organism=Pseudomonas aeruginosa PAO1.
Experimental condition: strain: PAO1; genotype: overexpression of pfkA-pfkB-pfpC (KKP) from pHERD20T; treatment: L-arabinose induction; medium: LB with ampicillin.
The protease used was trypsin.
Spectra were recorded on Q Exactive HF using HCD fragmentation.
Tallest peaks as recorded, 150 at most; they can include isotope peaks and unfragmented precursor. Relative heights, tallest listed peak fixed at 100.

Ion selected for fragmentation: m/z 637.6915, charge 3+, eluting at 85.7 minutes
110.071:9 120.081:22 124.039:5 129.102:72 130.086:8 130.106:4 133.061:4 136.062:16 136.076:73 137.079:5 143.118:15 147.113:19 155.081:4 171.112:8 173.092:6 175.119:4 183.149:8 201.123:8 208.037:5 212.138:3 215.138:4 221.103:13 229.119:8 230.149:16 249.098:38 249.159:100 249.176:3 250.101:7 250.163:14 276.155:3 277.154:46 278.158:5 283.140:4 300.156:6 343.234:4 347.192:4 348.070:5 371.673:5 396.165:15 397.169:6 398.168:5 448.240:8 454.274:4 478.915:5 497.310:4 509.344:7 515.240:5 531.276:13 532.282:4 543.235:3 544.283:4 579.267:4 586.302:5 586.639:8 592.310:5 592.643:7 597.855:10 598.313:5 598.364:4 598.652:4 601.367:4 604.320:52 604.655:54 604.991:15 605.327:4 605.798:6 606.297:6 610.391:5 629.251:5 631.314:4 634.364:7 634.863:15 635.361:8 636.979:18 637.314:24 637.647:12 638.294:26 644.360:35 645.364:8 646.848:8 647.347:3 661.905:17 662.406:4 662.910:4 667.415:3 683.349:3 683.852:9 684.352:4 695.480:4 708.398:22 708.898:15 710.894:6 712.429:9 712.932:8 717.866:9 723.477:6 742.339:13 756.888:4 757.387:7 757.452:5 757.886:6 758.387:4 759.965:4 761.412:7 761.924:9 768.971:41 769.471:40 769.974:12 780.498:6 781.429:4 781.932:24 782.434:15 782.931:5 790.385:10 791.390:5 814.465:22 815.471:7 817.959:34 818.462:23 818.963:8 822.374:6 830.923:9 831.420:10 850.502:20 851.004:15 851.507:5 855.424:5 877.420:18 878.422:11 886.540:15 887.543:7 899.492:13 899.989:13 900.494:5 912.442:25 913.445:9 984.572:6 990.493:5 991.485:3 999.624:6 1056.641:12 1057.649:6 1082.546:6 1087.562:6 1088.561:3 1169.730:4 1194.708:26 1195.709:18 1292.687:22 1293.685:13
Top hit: LYLTKPLGIGILT(+79.97)TAEK, fairly confident, 95%
Modified residues: phosphorylation on T13; Chemical formula: C86H148N19O27P; Monoisotopic mass: 1910.0530 Da; Share of listed intensity explained: 57%; Backbone bonds with an ion: 16 of 16; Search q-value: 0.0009; Source protein: Selenide, water dikinase (selD, Q9I383); Taxon: Pseudomonas aeruginosa
Labelled peaks:
249.159 a2
136.076 Y immonium
129.102 y1-18
277.154 b2
768.971 y15-98(2+)
769.471 y15-98(2+) iso1
644.360 y6-98
817.959 y15(2+)
1194.708 y12-98
912.442 y8
818.462 y15(2+) iso1
814.465 y8-98
1292.687 y12
850.502 y16-98(2+)
147.113 y1
1195.709 y12-98 iso1
661.905 y13-98(2+)
230.149 internal TK
886.540 b8
143.118 internal LG-28
851.004 y16-98(2+) iso1
250.163 a2 iso1
899.492 y16(2+)
531.276 y5-98
742.339 y6
1293.685 y12 iso1
899.989 y16(2+) iso1
1056.641 b10
769.974 y15-98(2+) iso2
597.855 y12-98(2+)
913.445 y8 iso1
712.429 y14-98(2+)
130.086 y1-17
448.240 y4
712.932 y14-98(2+) iso1
818.963 y15(2+) iso2
646.848 y12(2+)
645.364 y6-98 iso1
171.112 internal LG
761.412 y14(2+)
815.471 y8-98 iso1
887.543 b8 iso1
173.092 internal TA
710.894 y13(2+)
984.572 y10-98
1082.546 y10
999.624 b9
1057.649 b10 iso1
900.494 y16(2+) iso2
371.673 y6(2+)
137.079 Y immonium iso1
278.158 b2 iso1
757.452 y7-98
598.313 y11(2+)
629.251 y5
855.424 y7
851.507 y16-98(2+) iso2
130.106 y1-18 iso1
662.406 y13-98(2+) iso1
215.138 internal LT
347.192 y3
601.367 b5-18
155.081 internal TA-18
343.234 internal LTK
532.282 y5-98 iso1
1169.730 b11
662.910 y13-98(2+) iso2
647.347 y12(2+) iso1
212.138 internal TK-18
276.155 y2